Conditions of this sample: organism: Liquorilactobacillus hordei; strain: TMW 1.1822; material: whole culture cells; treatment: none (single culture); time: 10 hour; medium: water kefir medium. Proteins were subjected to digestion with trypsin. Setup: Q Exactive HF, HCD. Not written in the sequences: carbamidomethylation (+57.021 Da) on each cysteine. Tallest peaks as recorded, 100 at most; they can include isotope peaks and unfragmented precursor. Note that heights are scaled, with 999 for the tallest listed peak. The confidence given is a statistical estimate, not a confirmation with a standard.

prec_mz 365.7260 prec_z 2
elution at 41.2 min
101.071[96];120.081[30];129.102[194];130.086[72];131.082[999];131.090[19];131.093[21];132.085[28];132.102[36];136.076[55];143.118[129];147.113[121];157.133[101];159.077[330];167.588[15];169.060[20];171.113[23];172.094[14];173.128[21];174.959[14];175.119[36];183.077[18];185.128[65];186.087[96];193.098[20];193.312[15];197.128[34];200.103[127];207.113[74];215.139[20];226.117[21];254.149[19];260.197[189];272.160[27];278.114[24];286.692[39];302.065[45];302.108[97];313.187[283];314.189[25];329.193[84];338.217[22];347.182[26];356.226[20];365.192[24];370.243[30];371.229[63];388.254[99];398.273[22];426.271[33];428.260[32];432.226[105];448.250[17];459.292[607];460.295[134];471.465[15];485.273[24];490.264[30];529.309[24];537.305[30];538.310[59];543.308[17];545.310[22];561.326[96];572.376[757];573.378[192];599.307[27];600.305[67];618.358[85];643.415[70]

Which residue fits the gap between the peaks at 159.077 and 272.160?
Delta = 113.083; match: leucine or isoleucine (L/I) (residue mass 113.084).

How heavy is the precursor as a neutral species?
The m/z less the proton mass (1.00728), all multiplied by 2, is 729.437 Da.

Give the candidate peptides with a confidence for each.
SALAQLK - 99%

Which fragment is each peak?
mz,ion
147.113,y1
260.197,y2
388.254,y3
459.292,y4
572.376,y5
286.692,y5^2
643.415,y6
159.077,b2
272.160,b3
129.102,y1-H2O
130.086,y1-NH3
370.243,y3-H2O
371.229,y3-NH3
254.149,b3-H2O
131.082,a2
157.133,int. AL-CO
185.128,int. AL
200.103,int. AQ
313.187,int. LAQ
426.271,int. LAQL
101.071,immonium Q
131.090,y1-NH3+i
132.085,a2+i
314.189,int. LAQ+i
460.295,y4+i
573.378,y5+i

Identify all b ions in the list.
b2 and b3.

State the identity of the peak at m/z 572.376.
m/z 572.376 is y5: the last 5 residues (LAQLK), charge 1+.

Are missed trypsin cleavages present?
None.

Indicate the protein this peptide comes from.
L,D-TPase catalytic domain-containing protein (BSQ49_08500, A0A3Q8CAP7, Liquorilactobacillus hordei), residues 50 to 56.